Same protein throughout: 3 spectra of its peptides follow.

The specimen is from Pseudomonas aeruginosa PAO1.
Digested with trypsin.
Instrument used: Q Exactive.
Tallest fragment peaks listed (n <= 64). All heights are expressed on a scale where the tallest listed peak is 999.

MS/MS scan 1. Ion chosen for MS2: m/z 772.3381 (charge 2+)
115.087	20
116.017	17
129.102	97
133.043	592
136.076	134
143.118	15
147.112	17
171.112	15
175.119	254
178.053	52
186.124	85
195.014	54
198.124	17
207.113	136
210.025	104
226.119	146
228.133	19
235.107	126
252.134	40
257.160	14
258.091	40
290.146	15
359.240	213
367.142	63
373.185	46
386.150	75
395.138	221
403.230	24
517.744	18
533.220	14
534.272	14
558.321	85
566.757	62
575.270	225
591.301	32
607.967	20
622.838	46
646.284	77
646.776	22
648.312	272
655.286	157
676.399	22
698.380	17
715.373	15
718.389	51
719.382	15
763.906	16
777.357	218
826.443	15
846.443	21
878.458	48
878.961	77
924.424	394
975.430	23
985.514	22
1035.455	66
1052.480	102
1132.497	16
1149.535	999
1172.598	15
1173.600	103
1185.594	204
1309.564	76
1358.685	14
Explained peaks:
133.043,Imm-C(cam)
136.076,Imm-Y
175.119,y1
198.124,int(PQ-CO)
207.113,a2
226.119,int(PQ)
235.107,b2
258.091,int(C(cam)P)
290.146,y2
367.142,a3
373.185,int(PQF)
386.150,int(C(cam)PQ)
395.138,b3
403.230,y3
517.744,y9-H2O++
533.220,int(C(cam)PQF)
534.272,y4
566.757,y10-NH3++
575.270,y10++
646.284,y11-H2O++
646.776,y11-NH3++
648.312,y6
655.286,y11++
777.357,y7
924.424,y8
1035.455,y9-NH3
1052.480,y9
1149.535,y10
1309.564,y11
ID: YAC(cam)PQFEGGMLDR [0.99]

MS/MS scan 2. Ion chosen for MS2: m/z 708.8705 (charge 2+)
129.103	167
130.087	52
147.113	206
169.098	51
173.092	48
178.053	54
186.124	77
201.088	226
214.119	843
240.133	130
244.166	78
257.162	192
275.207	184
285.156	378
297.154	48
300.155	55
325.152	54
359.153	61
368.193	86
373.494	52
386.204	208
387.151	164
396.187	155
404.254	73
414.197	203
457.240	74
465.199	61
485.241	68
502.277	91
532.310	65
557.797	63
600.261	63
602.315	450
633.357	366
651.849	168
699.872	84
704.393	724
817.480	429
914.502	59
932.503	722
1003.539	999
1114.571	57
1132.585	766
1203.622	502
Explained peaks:
129.103,y1-H2O
130.087,y1-NH3
147.113,y1
173.092,int(AT)
186.124,a3
201.088,int(AE)
214.119,b3
257.162,a4
275.207,y2
285.156,b4
300.155,int(VAE)
359.153,int(TQE)
386.204,a5
387.151,int(AEAD)
396.187,b5-H2O
404.254,y3
414.197,b5
457.240,a6
485.241,b6
502.277,y9++
532.310,y4
557.797,y10-H2O++
600.261,b7
602.315,y11++
633.357,y5
651.849,y12++
699.872,prec-H2O++
704.393,y6
817.480,y7
914.502,y8-H2O
932.503,y8
1003.539,y9
1114.571,y10-H2O
1132.585,y10
1203.622,y11
ID: GGVAEADIATQEKK [0.99]

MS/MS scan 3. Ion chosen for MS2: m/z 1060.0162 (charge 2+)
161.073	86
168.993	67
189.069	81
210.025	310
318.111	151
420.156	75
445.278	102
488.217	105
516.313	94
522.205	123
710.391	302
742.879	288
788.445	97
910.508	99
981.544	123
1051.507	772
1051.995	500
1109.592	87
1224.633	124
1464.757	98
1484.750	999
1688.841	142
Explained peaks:
161.073,a2
189.069,b2
318.111,b3
445.278,y4
488.217,b5
516.313,y5
710.391,y7
742.879,y14++
910.508,y9
981.544,y10
1051.507,prec-NH3++
1224.633,y12
1484.750,y14
1688.841,y16
ID: GMEIGFPYDQASIGHAGQLK [0.99]

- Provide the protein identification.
  Leucine--tRNA ligase (leuS, Q9HX33).

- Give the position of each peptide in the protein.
  GMEIGFPYDQASIGHAGQLK (229-248), GGVAEADIATQEKK (292-305), YACPQFEGGMLDR (515-527).

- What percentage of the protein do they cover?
  The peptides cover 47 of the 873 residues, i.e. 5%.